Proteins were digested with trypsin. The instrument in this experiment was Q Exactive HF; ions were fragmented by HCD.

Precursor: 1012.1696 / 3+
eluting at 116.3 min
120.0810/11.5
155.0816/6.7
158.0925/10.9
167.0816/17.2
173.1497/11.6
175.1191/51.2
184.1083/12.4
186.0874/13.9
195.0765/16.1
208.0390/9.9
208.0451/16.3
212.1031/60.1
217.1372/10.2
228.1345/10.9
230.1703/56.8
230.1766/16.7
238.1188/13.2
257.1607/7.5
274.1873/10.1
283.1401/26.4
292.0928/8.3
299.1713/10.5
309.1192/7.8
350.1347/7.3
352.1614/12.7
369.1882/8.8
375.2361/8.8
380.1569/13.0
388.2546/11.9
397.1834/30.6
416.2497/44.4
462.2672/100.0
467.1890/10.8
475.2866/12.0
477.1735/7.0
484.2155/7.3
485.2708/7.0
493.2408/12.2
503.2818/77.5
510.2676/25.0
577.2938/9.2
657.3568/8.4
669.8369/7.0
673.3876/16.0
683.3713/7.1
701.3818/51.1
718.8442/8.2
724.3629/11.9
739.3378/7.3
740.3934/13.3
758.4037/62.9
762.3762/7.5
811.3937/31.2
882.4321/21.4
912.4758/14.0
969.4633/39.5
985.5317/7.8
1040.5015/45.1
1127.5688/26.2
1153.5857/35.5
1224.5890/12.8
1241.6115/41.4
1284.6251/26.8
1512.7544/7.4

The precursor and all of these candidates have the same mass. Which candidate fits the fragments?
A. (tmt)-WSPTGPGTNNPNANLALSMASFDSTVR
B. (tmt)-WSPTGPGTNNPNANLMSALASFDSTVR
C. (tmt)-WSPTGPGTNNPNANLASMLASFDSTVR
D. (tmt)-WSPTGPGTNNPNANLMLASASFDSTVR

Option: D; peptide: (tmt)-WSPTGPGTNNPNANLMLASASFDSTVR. Compare the matched b and y ions: 16 for A, 17 for B, 16 for C and 19 for D.

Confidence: 0.99
Fragment assignments: F immonium 120.0810 | GP internal 155.0816 | y1-NH3 158.0925 | y1 175.1191 | NP-CO internal 184.1083 | NA internal 186.0874 | NP internal 212.1031 | NL internal 228.1345 | tag ion 230.1703 | y2-NH3 257.1607 | y2 274.1873 | PNA internal 283.1401 | ANL internal 299.1713 | SFD internal 350.1347 | y3 375.2361 | a1 388.2546 | NPNA internal 397.1834 | b1 416.2497 | y4 462.2672 | a2 475.2866 | PGTNN internal 484.2155 | b2-H2O 485.2708 | b2 503.2818 | PNANL internal 510.2676 | y5 577.2938 | a4 673.3876 | b4-H2O 683.3713 | b4 701.3818 | y6 724.3629 | b5-H2O 740.3934 | b5 758.4037 | y7 811.3937 | y8 882.4321 | b7 912.4758 | y9 969.4633 | y10 1040.5015 | b9 1127.5688 | y11 1153.5857 | b10-NH3 1224.5890 | b10 1241.6115 | y12 1284.6251